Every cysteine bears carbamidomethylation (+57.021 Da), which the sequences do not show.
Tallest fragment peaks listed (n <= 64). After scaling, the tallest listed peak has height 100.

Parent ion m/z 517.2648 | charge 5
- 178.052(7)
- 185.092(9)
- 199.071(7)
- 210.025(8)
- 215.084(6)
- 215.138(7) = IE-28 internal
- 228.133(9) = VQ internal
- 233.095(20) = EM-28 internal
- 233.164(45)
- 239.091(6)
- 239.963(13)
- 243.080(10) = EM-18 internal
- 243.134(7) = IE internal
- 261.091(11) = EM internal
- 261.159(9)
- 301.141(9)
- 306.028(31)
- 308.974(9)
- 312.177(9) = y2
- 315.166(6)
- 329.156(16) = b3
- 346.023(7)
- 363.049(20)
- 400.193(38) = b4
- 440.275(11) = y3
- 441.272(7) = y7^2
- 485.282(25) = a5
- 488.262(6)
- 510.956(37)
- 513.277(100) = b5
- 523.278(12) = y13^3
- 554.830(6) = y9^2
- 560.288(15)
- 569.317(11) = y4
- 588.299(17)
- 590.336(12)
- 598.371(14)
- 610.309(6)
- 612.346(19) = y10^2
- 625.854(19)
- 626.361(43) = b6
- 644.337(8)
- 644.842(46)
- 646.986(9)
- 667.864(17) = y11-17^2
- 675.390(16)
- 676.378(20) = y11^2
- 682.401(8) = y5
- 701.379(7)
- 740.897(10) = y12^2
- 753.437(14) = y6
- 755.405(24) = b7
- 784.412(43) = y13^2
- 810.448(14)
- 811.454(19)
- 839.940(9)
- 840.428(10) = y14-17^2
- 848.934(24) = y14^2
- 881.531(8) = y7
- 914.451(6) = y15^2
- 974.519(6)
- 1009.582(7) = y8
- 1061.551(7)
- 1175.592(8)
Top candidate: RGDALIEMESEQDVQKALEKHR, near certain
Formula: C107H180N34O38S; Precursor mass error: -1.6 ppm; Bonds covered: 18 of 21; Precursor neutral mass: 2581.288 Da

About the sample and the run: The study covers Homo sapiens and Mus musculus. The digesting enzyme was trypsin. What were the spectra measured on? Q Exactive.